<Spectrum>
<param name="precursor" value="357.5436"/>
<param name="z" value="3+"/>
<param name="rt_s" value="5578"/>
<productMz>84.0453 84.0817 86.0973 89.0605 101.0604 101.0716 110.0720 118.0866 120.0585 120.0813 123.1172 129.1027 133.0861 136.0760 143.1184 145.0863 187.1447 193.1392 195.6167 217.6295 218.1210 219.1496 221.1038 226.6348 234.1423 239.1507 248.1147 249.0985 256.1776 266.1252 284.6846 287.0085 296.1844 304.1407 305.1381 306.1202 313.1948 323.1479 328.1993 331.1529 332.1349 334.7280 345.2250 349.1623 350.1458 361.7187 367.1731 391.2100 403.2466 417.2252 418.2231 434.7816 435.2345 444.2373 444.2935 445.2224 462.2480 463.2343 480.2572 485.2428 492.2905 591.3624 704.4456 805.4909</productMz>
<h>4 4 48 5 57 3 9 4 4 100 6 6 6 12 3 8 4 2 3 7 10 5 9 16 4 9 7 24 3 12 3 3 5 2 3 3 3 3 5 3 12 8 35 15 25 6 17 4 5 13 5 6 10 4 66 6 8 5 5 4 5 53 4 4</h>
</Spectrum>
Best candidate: QHTIFVRAV, probability 0.99
PTMs: none; Formula: C49H79N15O12; Precursor error: +5.3 ppm; Bonds covered: 6 of 8; Source protein: Protocadherin Fat 1 (FAT1, Q14517); Protein positions: 2355-2363; Observed mass: 1069.609 Da
Labelled peaks: 84.0453 = immonium Q-NH3, 86.0973 = immonium L/I, 101.0716 = a1, 110.0720 = immonium H, 118.0866 = y1, 120.0813 = immonium F, 248.1147 = b2-H2O, 249.0985 = b2-NH3, 256.1776 = VR internal, 266.1252 = b2, 296.1844 = y5 2+, 328.1993 = y3-NH3, 345.2250 = y3, 349.1623 = b3-H2O, 350.1458 = b3-NH3, 367.1731 = b3, 403.2466 = y7 2+, 444.2935 = y4, 462.2480 = b4-H2O, 463.2343 = b4-NH3, 480.2572 = b4, 591.3624 = y5, 704.4456 = y6, 805.4909 = y7

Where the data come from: Sample from Homo sapiens. Conditions of this sample: material: glioblastoma cell line cells. Ion dissociation was performed by HCD.